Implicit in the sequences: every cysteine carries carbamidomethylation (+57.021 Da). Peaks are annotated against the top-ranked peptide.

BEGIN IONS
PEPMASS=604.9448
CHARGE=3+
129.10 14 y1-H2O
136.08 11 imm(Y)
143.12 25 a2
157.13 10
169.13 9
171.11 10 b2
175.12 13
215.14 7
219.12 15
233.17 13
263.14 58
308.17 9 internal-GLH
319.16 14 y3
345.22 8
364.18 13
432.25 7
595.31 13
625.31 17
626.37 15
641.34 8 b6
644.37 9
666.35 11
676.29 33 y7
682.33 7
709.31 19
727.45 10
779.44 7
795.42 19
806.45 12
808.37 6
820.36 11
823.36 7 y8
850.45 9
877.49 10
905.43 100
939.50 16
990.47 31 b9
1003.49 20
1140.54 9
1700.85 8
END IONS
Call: AVGLHYFSDFAGNDGDK (very likely, 90%)
Modified residues: none | Chemical formula: C81H113N21O27 | Theoretical neutral mass: 1811.8115 Da | Matched intensity: 25% | Bond coverage: 5 of 16 | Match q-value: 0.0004 | Source protein: Porin OmpF (ompF, A0A7H8UKZ6) | Location: 38-54 | Protein's organism: Enterobacter cloacae

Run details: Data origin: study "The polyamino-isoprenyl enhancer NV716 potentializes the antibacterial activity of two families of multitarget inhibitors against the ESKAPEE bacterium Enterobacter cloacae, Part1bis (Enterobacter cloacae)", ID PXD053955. Organism: Enterobacter cloacae. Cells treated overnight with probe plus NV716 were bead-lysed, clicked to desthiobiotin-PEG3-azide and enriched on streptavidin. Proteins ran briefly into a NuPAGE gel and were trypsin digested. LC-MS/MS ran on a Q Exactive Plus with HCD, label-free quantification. Sample conditions: strain: ATCC 23355; material: cell lysate; extract: streptavidin enrichment of click-labelled proteins. Protein cleavage by trypsin. The spectra were recorded on Q Exactive Plus. Charge deconvolution was applied to those fragments whose charge was readable.